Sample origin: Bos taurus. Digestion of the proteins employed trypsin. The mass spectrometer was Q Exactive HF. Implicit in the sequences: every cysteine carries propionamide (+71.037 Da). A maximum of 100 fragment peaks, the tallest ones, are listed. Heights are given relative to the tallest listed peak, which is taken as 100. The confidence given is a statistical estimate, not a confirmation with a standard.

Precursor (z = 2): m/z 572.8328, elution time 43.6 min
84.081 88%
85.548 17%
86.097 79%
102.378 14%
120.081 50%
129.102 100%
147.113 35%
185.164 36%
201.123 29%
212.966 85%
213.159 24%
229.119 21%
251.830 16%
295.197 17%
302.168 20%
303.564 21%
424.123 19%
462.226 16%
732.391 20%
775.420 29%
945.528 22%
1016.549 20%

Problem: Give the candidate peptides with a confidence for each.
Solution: KAAVSLLGEEK
Assignment confidence: almost certain

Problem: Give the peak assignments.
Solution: 84.08 immonium K-17 | 86.10 immonium L/I | 129.10 y1-18 | 147.11 y1 | 462.23 y4 | 775.42 y7 | 945.53 y9 | 1016.55 y10

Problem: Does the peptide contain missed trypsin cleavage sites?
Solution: Yes, 1: after K1.

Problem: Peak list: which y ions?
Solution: y1, y4, y7, y9 and y10.